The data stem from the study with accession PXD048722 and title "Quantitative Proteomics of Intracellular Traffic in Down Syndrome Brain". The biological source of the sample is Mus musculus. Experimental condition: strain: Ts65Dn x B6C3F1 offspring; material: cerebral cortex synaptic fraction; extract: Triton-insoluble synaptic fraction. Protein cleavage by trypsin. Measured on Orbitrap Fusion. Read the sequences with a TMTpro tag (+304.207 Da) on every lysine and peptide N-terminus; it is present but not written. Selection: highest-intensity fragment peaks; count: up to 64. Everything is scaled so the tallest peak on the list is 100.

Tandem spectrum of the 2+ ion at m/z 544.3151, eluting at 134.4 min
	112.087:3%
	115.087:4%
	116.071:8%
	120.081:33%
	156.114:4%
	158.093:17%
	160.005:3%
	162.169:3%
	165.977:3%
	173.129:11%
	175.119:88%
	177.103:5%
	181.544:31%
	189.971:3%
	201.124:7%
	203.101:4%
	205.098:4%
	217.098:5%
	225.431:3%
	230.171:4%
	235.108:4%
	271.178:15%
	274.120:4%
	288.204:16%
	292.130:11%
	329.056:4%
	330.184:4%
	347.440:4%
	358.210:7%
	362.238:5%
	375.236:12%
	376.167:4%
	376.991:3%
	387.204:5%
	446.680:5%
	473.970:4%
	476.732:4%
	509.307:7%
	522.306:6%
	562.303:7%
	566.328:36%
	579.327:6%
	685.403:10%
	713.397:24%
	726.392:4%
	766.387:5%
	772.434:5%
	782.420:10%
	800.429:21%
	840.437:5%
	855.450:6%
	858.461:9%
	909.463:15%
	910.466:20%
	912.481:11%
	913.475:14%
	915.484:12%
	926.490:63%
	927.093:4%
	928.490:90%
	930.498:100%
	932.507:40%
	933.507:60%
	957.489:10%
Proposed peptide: GFGFSLR (uncertain) or GFGFSIR (uncertain)
Observed mass: 1086.616 Da
Annotation, taking the likeliest candidate: 112.087 (Imm-R-NH3), 120.081 (Imm-F), 158.093 (y1-NH3), 175.119 (y1), 271.178 (y2-NH3), 274.120 (GFS-H2O internal), 288.204 (y2), 292.130 (GFS internal), 358.210 (y3-NH3), 362.238 (b1), 375.236 (y3), 509.307 (b2), 522.306 (y4), 562.303 (y5-NH3), 566.328 (b3), 579.327 (y5), 685.403 (a4), 713.397 (b4), 726.392 (y6), 772.434 (a5), 782.420 (b5-H2O), 800.429 (b5)